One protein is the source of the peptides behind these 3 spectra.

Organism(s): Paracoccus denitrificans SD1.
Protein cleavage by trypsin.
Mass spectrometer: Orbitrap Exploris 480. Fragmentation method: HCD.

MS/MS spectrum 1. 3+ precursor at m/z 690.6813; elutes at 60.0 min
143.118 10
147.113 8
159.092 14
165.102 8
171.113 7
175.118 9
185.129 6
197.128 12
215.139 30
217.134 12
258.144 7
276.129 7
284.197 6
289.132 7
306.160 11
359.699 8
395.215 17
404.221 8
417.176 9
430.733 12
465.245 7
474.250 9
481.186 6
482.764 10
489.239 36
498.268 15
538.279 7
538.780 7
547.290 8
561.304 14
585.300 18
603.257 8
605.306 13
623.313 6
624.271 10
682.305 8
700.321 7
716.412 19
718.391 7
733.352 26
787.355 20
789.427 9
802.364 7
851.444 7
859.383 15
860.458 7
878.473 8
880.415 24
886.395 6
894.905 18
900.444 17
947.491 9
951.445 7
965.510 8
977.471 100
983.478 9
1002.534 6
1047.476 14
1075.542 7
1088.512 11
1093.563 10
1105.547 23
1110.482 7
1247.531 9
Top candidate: EIKDHLAASQPFGDWVEK (0.99)
Fragment annotation:
147.113: y(1)
159.092: imm. W
185.129: int. LA
215.139: a(2)
258.144: y(2)-H2O
359.699: b(6)-H2O++
395.215: b(7)-H2O++
404.221: b(7)++
417.176: int. PFGD
430.733: b(8)-H2O++
474.250: b(9)-H2O++
489.239: y(8)++
538.279: b(10)-H2O++
538.780: b(10)-H2O++ isotope
547.290: b(10)++
561.304: y(4)
603.257: int. PFGDW
605.306: b(5)-H2O
623.313: b(5)
718.391: b(6)-H2O
733.352: y(6)
789.427: b(7)-H2O
860.458: b(8)-H2O
878.473: b(8)
880.415: y(7)
947.491: b(9)-H2O
965.510: b(9)
977.471: y(8)
1088.512: y(9)-NH3
1093.563: b(10)

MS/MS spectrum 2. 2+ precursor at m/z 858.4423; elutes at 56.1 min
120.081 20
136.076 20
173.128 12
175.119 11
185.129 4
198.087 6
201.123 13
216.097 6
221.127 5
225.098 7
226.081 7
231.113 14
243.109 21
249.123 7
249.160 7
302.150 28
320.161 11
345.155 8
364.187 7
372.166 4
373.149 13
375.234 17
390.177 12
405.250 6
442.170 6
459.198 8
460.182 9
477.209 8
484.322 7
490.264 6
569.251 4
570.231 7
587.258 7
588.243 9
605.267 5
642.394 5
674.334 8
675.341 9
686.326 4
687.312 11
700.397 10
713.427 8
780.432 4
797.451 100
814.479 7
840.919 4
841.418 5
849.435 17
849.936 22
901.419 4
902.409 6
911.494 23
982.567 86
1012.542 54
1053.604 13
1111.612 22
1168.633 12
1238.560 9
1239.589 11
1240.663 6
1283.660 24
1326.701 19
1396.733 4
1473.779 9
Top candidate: QNFSQVTNPPIDSLR (0.99)
Fragment annotation:
120.081: imm. F
173.128: int. VT-CO
175.119: y(1)
198.087: int. SQ-H2O
201.123: int. VT
216.097: int. SQ
225.098: b(2)-H2O
226.081: b(2)-NH3
243.109: b(2)
372.166: b(3)-H2O
373.149: b(3)-NH3
375.234: y(3)
390.177: b(3)
459.198: b(4)-H2O
460.182: b(4)-NH3
477.209: b(4)
490.264: y(4)
587.258: b(5)-H2O
588.243: b(5)-NH3
605.267: b(5)
686.326: b(6)-H2O
687.312: b(6)-NH3
700.397: y(6)
780.432: y(7)-NH3
797.451: y(7)
849.435: precursor-H2O++
849.936: precursor-H2O++ isotope
901.419: b(8)-H2O
902.409: b(8)-NH3
911.494: y(8)
1012.542: y(9)
1111.612: y(10)
1326.701: y(12)
1473.779: y(13)

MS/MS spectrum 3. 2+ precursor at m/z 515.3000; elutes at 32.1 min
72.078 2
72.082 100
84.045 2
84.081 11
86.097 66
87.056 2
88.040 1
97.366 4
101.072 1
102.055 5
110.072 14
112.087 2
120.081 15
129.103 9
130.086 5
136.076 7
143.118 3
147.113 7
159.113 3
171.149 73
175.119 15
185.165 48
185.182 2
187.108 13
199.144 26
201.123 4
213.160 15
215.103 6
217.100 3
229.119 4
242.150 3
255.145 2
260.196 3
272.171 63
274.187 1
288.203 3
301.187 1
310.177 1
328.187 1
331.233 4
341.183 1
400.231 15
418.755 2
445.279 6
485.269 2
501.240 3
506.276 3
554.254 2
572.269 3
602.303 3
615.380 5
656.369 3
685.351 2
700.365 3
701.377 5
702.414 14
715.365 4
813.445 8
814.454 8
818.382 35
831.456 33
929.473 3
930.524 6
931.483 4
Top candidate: VVESGINALK (0.99)
Fragment annotation:
72.082: imm. V
84.045: imm. E-H2O
84.081: imm. K-NH3
86.097: imm. L/I
87.056: imm. N
102.055: imm. E
129.103: y(1)-H2O
130.086: y(1)-NH3
147.113: y(1)
171.149: a(2)
199.144: b(2)
201.123: int. VE-CO
229.119: int. VE
260.196: y(2)
310.177: b(3)-H2O
328.187: b(3)
331.233: y(3)
445.279: y(4)
615.380: y(6)
702.414: y(7)
813.445: y(8)-H2O
814.454: y(8)-H2O isotope
831.456: y(8)
930.524: y(9)

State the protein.
Glutamate synthase [NADPH] large chain (Pden_0488, A1AZA6).